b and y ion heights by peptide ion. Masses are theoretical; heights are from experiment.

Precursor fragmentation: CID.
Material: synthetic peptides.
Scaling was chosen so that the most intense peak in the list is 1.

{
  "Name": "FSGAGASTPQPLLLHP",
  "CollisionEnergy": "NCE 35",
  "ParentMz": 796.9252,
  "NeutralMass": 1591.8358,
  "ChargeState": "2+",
  "m_z": [235.108,253.130,292.129,363.166,366.214,420.188,457.777,479.298,491.225,508.300,578.257,592.382,615.846,651.364,679.305,689.434,723.391,739.394,776.357,817.493,904.416,914.546,1001.469,1015.594,1102.625,1114.553,1173.663,1227.637,1230.684,1301.721,1340.721,1358.743,1477.780],
  "rel_int": [0.02,0.02,0.01,0.03,0.05,0.02,0.01,0.08,0.13,0.01,0.12,0.01,0.02,0.04,0.22,0.25,0.03,0.29,0.02,0.01,0.11,1.00,0.01,0.27,0.37,0.06,0.08,0.05,0.12,0.01,0.06,0.01,0.01],
  "label": ["b2","y2","b3","b4","y3","b5","y8 2+","y4","b6","y9 2+","b7","y5","y12 2+","y13 2+","b8","y6","y15 2+","b15 2+","b9","y7","b10","y8","b11","y9","y10","b12","y11","b13","y12","y13","b14","y14","b15"]
}

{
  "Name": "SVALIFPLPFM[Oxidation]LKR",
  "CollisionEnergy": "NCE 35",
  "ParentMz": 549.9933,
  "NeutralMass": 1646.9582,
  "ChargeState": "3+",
  "m_z": [175.119,187.108,258.145,282.170,371.229,404.231,460.773,484.313,509.299,563.333,582.834,631.381,639.376,695.918,710.402,731.436,807.455,841.518,920.539,1017.591,1164.660,1277.744],
  "rel_int": [0.01,0.07,0.06,0.01,0.06,0.01,0.01,0.06,0.07,0.01,0.31,0.01,0.34,0.18,0.01,1.00,0.01,0.01,0.01,0.01,0.01,0.01],
  "label": ["y1","b2","b3","y4 2+","b4","y6 2+","y7 2+","b5","y8 2+","y4","y9 2+","b6","y10 2+","y11 2+","y5","y12 2+","y6","b8","y7","y8","y9","y10"]
}

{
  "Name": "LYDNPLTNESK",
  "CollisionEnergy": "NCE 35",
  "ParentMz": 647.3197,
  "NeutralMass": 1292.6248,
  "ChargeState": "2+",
  "m_z": [234.145,277.155,346.185,363.187,392.182,394.711,451.733,477.230,506.225,509.246,578.278,590.778,603.277,691.362,716.361,788.415,817.409,902.458,931.452,1017.485,1060.495,1147.527,1180.548],
  "rel_int": [0.08,0.19,0.01,0.05,0.17,0.02,0.01,0.21,0.24,0.02,0.32,0.15,0.03,0.07,0.10,0.81,0.05,0.34,0.02,1.00,0.09,0.04,0.05],
  "label": ["y2","b2","y6 2+","y3","b3","y7 2+","y8 2+","y4","b4","y9 2+","y5","y10 2+","b5","y6","b6","y7","b7","y8","b8","y9","b9","b10","y10"]
}

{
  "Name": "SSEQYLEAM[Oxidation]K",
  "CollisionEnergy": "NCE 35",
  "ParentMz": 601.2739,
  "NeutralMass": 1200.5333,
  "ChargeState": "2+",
  "m_z": [175.071,294.148,304.114,304.160,365.185,385.691,432.173,449.721,494.228,514.242,557.758,595.236,607.312,708.320,770.375,837.362,898.434,908.400,1027.476,1055.435,1114.509],
  "rel_int": [0.01,0.10,0.06,0.06,0.42,0.01,0.16,0.04,1.00,0.26,0.07,0.04,0.28,0.40,0.71,0.24,0.37,0.08,0.11,0.25,0.01],
  "label": ["b2","y2","b3","y5 2+","y3","y6 2+","b4","y7 2+","y4","y8 2+","y9 2+","b5","y5","b6","y6","b7","y7","b8","y8","b9","y9"]
}

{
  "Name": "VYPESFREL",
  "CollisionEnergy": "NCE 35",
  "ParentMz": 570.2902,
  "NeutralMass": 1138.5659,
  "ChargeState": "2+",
  "m_z": [261.145,263.139,326.177,417.246,439.224,440.222,489.234,504.743,520.756,564.314,651.346,723.335,780.389,877.441,879.436,1008.479],
  "rel_int": [0.01,0.07,0.01,0.02,1.00,0.01,0.01,0.01,0.03,0.01,0.01,0.01,0.02,0.27,0.01,0.01],
  "label": ["y2","b2","y5 2+","y3","y7 2+","b7 2+","b4","b8 2+","y8 2+","y4","y5","b6","y6","y7","b7","b8"]
}